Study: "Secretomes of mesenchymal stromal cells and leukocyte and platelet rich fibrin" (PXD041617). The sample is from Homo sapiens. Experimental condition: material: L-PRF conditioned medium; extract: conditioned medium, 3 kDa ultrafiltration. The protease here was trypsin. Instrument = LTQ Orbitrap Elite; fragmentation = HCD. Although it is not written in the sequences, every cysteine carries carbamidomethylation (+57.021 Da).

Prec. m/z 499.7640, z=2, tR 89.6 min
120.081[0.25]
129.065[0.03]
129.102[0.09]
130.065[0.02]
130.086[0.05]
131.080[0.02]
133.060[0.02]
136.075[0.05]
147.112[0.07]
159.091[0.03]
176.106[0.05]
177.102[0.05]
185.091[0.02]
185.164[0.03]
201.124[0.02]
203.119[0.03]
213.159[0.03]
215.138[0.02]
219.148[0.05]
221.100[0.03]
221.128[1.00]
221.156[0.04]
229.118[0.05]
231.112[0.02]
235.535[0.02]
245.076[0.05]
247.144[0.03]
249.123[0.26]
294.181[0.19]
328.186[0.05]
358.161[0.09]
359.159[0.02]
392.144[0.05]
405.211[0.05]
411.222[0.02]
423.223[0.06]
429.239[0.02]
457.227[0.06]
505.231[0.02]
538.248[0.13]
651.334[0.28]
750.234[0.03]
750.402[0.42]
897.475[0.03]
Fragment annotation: y1 = 147.112, y2 = 294.181, y3 = 423.223, y4 = 538.248, y5 = 651.334, y6 = 750.402, y7 = 897.475, b2 = 249.123, y1-H2O = 129.102, y1-NH3 = 130.086, y3-H2O = 405.211, b2-H2O = 231.112, a2 = 221.128, int(VL-CO) = 185.164, int(LD-CO) = 201.124, int(VL) = 213.159, int(FV-CO) = 219.148, int(LD) = 229.118, int(DE) = 245.076, int(FV) = 247.144, int(VLD) = 328.186, int(LDE) = 358.161, int(DEF) = 392.144, int(VLDE) = 457.227, int(LDEF) = 505.231, imm(F) = 120.081
Suggested sequence: TFVLDEFK
Estimated probability: 99%
Error: +1.4 ppm | Explained intensity: 87% | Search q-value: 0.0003 | From protein: Elongation factor 1-gamma (EEF1G, P26641) | Protein positions: 287-294 | Organism: Homo sapiens | Observed mass: 997.513 Da | Order taken from the database: none